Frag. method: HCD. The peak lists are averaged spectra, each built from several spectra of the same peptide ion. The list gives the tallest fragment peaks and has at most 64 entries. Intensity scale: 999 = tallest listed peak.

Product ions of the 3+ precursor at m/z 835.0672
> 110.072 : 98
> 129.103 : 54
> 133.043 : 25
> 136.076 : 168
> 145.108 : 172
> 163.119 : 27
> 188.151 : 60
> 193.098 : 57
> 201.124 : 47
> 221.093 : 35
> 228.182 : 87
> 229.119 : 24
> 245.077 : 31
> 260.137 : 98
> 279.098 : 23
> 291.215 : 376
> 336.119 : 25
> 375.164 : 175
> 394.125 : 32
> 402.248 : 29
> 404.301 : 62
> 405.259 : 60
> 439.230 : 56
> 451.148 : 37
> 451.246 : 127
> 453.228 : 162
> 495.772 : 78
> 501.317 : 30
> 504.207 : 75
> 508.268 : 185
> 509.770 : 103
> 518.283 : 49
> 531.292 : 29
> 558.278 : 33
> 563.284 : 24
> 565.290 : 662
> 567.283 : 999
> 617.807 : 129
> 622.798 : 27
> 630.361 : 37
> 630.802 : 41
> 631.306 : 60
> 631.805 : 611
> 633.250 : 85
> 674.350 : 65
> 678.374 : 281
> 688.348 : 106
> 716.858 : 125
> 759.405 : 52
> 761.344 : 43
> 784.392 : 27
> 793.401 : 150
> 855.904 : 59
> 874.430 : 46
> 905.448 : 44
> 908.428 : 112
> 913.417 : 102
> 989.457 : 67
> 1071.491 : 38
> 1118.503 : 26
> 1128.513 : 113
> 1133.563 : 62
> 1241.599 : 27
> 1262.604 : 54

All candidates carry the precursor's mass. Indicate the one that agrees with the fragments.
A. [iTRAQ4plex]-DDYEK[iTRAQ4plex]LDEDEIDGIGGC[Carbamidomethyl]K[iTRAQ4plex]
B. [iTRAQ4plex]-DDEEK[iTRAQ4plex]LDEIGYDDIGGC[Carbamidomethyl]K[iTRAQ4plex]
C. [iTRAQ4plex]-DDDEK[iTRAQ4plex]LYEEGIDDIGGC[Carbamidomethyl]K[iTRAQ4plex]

Option B, [iTRAQ4plex]-DDEEK[iTRAQ4plex]LDEIGYDDIGGC[Carbamidomethyl]K[iTRAQ4plex]. Matched b and y ions: 8 for A, 25 for B and 11 for C.

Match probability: 99%
Fragment annotation: 133.043: imm(C(cam)), 136.076: imm(Y), 145.108: whole tag, 193.098: int GY-CO, 201.124: int LD-CO, 221.093: int GY, 229.119: int LD, 245.077: int DE, 260.137: b1, 279.098: int YD, 291.215: y1, 336.119: int GYD, 375.164: b2, 394.125: int YDD, 402.248: int EK[iTRAQ4plex], 451.148: int GYDD, 451.246: y2, 453.228: b5 2+, 501.317: int K[iTRAQ4plex]LD, 504.207: b3, 508.268: y3, 509.770: b6 2+, 531.292: int EEK[iTRAQ4plex], 558.278: b7-H2O 2+, 565.290: y4, 567.283: b7 2+, 622.798: b8-H2O 2+, 630.361: int EK[iTRAQ4plex]LD, 631.805: b8 2+, 633.250: b4, 678.374: y5, 688.348: b9 2+, 716.858: b10 2+, 793.401: y6, 855.904: b12 2+, 905.448: b5, 908.428: y7, 913.417: b13 2+, 989.457: b15-H2O 2+, 1071.491: y8, 1128.513: y9, 1133.563: b7, 1241.599: y10, 1262.604: b8